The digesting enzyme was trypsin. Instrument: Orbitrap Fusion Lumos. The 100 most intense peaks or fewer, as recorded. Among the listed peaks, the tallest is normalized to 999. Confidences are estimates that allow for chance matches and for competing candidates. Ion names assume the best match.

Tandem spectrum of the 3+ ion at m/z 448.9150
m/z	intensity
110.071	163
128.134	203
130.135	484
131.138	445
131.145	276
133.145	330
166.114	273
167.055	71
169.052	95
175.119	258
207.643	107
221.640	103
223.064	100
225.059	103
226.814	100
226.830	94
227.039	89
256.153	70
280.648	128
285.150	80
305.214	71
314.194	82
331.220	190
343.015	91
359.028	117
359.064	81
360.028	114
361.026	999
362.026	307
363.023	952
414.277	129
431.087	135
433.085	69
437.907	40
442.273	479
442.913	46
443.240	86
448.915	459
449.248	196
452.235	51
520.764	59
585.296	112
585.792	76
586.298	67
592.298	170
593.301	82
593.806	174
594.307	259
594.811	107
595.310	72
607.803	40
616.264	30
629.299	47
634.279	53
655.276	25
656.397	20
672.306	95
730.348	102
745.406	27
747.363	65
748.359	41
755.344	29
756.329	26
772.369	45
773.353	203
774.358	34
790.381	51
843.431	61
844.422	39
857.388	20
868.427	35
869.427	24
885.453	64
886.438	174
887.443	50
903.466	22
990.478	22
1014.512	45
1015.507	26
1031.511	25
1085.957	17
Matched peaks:
imm(H): 110.071
reporter ion: 128.134
reporter ion: 130.135
reporter ion: 131.138
reporter ion: 131.145
reporter ion: 133.145
y2(2+): 166.114
y1: 175.119
b1(2+): 221.640
y4(2+): 280.648
tag ion: 305.214
y2-17: 314.194
y2: 331.220
a1: 414.277
b1: 442.273
p-18(3+): 442.913
p-17(3+): 443.240
p(3+): 448.915
p(3+) M+1: 449.248
y7(2+): 452.235
y5-17: 672.306
y6-18: 772.369
y6-17: 773.353
y6-17 M+1: 774.358
y6: 790.381
y7-18: 885.453
y7-17: 886.438
y7-17 M+1: 887.443
y7: 903.466
b6: 1014.512
b6 M+1: 1015.507
Proposed sequence: (+304.21)-HLTENDRR 99%
Modified residues: a TMTpro tag on the N-terminus | Molecular formula: C49[13C]7H94N18[15N]2O18 | Calculated monoisotopic mass: 1343.7231 Da | Precursor error: +0.1 ppm | Backbone bonds with an ion: 5 of 7 | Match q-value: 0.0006 | Residues whose order the peaks leave open: T3-E4, N5-D6